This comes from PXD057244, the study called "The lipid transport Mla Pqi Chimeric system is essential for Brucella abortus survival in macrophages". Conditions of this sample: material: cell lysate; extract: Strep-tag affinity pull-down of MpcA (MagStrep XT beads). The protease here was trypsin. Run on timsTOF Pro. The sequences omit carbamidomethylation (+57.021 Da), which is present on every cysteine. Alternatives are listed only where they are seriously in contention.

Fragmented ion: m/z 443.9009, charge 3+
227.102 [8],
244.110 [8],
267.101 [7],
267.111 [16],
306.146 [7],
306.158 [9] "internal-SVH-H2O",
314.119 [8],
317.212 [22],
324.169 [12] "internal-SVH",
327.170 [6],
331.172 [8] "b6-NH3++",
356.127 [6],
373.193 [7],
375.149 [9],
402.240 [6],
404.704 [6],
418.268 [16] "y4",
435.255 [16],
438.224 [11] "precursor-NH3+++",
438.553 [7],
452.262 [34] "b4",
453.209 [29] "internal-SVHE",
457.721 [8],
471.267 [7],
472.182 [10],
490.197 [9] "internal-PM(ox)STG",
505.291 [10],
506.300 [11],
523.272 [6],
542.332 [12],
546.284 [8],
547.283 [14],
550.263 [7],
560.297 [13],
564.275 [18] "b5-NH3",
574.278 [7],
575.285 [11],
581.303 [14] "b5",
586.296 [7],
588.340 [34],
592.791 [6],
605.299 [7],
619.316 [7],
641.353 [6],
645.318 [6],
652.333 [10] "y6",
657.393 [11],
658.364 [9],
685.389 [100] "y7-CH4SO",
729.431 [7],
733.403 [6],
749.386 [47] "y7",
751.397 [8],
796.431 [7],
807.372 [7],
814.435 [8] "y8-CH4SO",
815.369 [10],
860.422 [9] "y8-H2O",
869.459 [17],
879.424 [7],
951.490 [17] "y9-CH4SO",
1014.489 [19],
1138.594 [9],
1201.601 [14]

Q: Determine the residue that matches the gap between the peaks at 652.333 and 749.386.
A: The gap comes to 97.053. The residue that fits is proline (P), residue mass 97.053.

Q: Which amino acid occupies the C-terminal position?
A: Residue: lysine (K).

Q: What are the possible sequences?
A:
1) KSVHEPM(ox)STGLK [99%]